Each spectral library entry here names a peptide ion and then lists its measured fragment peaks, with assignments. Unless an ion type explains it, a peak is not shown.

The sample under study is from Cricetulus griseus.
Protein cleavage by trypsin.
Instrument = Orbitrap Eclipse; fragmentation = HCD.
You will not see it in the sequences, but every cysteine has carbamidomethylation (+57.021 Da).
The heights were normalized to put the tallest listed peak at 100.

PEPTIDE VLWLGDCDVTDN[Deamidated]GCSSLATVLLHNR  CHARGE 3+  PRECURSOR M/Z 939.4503
1657.770,16 [y15]
1543.772,22 [y14 13C]
1542.772,18 [y14]
1427.740,36 [y13]
1209.557,35 [y22^2]
1153.010,100 [y21^2]
1066.978,30 [y19^2]
1058.497,20 [b9]
929.452,14 [y17^2]
923.532,37 [y8]
879.924,28 [y16^2]
852.505,34 [y7]
751.458,23 [y6]
714.365,13 [y13^2]
652.392,33 [y5]
539.302,38 [y4]
512.326,13 [b4]
426.222,35 [y3]
399.239,55 [b3]
300.170,27 [int. LW]
289.162,20 [y2]
272.175,29 [int. LW-28]
213.160,26 [b2]
Chance of being right: 98%

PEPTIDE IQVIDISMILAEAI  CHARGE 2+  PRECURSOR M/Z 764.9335
1013.568,89 [b9]
900.487,93 [b8]
882.474,64 [b8-18]
682.419,38 [b6]
569.332,26 [b5]
456.246,40 [int. QVID]
341.219,43 [b3]
314.171,64 [y3-18]
242.150,100 [b2]
203.139,65 [y2]
201.087,58 [int. AE]
Chance of being right: 99%